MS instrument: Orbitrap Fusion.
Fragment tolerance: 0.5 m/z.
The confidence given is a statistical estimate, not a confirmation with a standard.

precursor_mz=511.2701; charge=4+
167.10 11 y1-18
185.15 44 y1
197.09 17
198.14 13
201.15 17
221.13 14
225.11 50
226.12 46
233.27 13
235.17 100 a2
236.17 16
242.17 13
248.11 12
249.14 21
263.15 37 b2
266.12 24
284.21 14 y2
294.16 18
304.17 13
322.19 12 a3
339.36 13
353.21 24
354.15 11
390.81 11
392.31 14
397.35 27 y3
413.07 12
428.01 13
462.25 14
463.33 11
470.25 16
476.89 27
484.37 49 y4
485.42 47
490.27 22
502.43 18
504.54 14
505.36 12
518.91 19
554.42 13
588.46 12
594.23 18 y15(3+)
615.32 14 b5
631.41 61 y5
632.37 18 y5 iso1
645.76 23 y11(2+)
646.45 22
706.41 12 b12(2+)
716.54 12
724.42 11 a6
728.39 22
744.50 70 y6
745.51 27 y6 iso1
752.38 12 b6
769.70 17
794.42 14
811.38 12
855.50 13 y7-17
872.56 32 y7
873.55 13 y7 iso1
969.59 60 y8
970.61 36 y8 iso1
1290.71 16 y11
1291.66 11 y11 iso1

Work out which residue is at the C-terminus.
That is arginine (R).

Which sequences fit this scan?
YVSHQHPSHPQLFSIVR(+10.01) (firm, 99%)

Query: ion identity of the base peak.
What appears at m/z 235.17 is a2, namely the first 2 residues (YV), charge 1+, minus CO.